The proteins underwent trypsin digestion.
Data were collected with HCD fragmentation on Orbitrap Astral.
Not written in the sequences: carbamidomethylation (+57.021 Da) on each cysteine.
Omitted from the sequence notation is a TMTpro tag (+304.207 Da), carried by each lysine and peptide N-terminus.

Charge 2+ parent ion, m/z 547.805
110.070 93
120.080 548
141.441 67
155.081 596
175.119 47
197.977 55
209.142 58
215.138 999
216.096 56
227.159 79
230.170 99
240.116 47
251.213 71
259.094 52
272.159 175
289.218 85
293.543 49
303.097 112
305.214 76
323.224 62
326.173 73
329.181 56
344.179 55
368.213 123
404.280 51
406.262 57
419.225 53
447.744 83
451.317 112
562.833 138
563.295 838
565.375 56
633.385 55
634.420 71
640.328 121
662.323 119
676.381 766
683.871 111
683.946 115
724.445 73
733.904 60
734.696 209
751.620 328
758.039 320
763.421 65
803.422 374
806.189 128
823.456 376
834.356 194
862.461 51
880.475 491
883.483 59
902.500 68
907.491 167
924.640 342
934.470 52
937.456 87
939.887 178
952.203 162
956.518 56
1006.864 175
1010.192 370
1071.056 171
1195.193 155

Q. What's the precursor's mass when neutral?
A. Multiplying (m/z − 1.00728) by 2 gives a neutral mass of 1093.595 Da.

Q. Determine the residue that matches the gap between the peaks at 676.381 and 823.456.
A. The observed gap, 147.075, agrees with the residue mass of phenylalanine (F), 147.068.

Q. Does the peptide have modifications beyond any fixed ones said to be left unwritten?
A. No, none to report.

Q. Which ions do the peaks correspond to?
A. imm. F = 120.080, y2 = 215.138, y3 = 272.159, intact tag = 305.214, a1 = 406.262, y4 = 419.225, b2 = 563.295, b3 = 676.381, b4 = 823.456, b5-H2O = 862.461, b5 = 880.475

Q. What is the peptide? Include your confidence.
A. EEIFGPV, highly likely

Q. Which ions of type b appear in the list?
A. b2, b3, b4 and b5.